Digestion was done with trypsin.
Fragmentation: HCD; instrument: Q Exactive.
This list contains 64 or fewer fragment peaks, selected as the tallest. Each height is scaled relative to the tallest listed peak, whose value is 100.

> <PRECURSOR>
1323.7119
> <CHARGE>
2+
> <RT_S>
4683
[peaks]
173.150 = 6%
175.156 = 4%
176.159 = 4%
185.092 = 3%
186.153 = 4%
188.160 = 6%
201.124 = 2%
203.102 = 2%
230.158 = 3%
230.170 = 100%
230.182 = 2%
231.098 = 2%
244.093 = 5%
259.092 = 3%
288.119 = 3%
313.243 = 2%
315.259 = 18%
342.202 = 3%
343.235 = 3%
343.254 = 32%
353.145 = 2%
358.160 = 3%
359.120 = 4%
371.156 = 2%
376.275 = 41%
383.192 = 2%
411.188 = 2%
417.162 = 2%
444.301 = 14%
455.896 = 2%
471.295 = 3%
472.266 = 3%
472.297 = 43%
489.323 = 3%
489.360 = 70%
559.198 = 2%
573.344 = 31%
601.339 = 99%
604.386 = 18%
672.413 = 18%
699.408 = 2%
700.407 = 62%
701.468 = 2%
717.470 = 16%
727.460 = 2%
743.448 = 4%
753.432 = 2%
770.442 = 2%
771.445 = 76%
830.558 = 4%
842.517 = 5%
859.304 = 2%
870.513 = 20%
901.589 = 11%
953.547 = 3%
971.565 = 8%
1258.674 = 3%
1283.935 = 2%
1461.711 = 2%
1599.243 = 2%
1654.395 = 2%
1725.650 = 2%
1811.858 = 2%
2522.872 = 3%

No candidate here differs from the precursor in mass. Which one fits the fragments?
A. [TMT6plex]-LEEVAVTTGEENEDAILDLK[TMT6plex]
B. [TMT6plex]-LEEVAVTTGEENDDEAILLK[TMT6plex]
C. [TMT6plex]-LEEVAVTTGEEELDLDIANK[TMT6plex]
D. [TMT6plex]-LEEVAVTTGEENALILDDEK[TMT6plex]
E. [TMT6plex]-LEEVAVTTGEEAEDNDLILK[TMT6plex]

A.

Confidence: 99%
Matched peaks: 230.170: tag ion, 601.339: b3, 771.445: b5, 489.360: y2, 700.407: b4, 472.297: b2, 376.275: y1, 343.254: b1, 573.344: a3, 870.513: b6, 672.413: a4, 604.386: y3, 315.259: a1, 717.470: y4, 444.301: a2, 901.589: y6, 971.565: b7, 842.517: a6, 244.093: int. EN, 743.448: a5, 359.120: int. NED, 830.558: y5, 259.092: int. EE, 953.547: b7-H2O, 1258.674: b10, 358.160: int. EEV, 185.092: int. TT-H2O, 342.202: int. ILD, 288.119: int. TGE, 417.162: int. TGEE, 753.432: b5-H2O, 201.124: int. VT, 203.102: int. TT, 231.098: int. EE-CO